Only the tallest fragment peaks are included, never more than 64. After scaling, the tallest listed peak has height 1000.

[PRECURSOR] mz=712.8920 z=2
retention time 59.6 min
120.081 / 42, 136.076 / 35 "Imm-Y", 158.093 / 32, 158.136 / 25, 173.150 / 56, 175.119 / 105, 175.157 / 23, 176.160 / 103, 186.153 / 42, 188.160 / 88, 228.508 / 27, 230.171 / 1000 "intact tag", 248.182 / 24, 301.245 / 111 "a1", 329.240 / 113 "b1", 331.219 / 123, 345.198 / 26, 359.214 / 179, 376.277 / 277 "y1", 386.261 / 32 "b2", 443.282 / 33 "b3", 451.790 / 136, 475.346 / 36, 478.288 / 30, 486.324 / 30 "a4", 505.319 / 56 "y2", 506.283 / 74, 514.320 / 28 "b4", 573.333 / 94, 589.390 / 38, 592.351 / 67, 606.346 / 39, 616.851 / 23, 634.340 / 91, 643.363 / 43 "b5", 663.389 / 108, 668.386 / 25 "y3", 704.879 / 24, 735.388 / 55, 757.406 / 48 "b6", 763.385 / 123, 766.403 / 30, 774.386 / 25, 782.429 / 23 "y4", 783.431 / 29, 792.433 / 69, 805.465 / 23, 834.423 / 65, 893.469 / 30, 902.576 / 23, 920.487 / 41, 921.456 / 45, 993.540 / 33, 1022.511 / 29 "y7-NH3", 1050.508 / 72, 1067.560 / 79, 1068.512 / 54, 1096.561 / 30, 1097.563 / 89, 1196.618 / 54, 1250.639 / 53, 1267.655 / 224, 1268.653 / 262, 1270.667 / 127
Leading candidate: [TMT6plex]-VGGAENYEK[TMT6plex], probability 99%
Precursor mass error: -1.3 ppm; Explained intensity: 36%; Bond coverage: 8 of 8; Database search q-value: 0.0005; From protein: Aminopeptidase 2, mitochondrial (APE2, P32454); Residues the ladder does not order: none
Probable second peptide in the scan: [TMT6plex]-EFQEASEK[TMT6plex], 2+, precursor 713.38. Ions: 506.28 (b2), 592.35 (y3), 634.34 (b3), 663.39 (y4), 763.39 (b4), 792.43 (y5), 834.42 (b5), 920.49 (y6), 921.46 (b6), 1067.56 (y7)

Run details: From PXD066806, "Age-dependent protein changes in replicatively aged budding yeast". Organism of origin: Saccharomyces cerevisiae. Recorded for this sample: strain: BY4743 (diploid); material: isolated nuclei. The digest was prepared with trypsin. Instrument of acquisition: Q Exactive.